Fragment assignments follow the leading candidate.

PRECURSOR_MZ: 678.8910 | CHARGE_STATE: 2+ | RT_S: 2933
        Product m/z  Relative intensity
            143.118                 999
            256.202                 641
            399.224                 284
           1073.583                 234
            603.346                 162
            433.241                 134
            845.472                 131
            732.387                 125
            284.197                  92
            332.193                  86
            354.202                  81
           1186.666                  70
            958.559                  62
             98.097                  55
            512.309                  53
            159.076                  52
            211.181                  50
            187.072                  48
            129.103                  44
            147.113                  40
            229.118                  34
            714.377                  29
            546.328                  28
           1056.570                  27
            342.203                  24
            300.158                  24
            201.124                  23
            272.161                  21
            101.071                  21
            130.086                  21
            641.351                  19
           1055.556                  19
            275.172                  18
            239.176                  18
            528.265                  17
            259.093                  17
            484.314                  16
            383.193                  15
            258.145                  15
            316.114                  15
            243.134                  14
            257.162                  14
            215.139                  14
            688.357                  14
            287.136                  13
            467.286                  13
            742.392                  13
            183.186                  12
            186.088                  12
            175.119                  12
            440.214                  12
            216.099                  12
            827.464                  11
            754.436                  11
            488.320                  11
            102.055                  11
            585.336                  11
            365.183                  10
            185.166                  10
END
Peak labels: 147.113 (y1); 275.172 (y2); 332.193 (y3); 433.241 (y4); 546.328 (y5); 603.346 (y6); 732.387 (y7); 845.472 (y8); 958.559 (y9); 1073.583 (y10); 1186.666 (y11); 284.197 (b2); 399.224 (b3); 512.309 (b4); 754.436 (b6); 129.103 (y1-H2O); 130.086 (y1-NH3); 257.162 (y2-H2O); 258.145 (y2-NH3); 585.336 (y6-H2O); 714.377 (y7-H2O); 827.464 (y8-H2O); 143.118 (a1); 256.202 (a2); 484.314 (a4); 159.076 (int. TG); 186.088 (int. GQ); 187.072 (int. EG); 201.124 (int. LD-CO); 215.139 (int. LT); 229.118 (int. LD); 243.134 (int. LE); 272.161 (int. GLT); 287.136 (int. TGQ); 300.158 (int. LEG); 342.203 (int. LDL); 101.071 (immonium Q); 102.055 (immonium E)
Proposed peptide: [Carbamidomethyl]-LLDLLEGLTGQK
Match confidence: 0.85
Modifications: carbamidomethylation on the N-terminus
Error: +1.0 ppm
Share of listed intensity explained: 89%
Observed mass: 1355.767 Da
Residues whose order the peaks leave open: none

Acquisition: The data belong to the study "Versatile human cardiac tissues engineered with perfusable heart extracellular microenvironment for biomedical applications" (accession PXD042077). In terms of species, the sample is from Sus scrofa domesticus. Sample conditions: material: decellularized heart extracellular matrix hydrogel. The proteins underwent trypsin digestion. Fragmentation was carried out by HCD, with Q Exactive HF as the instrument.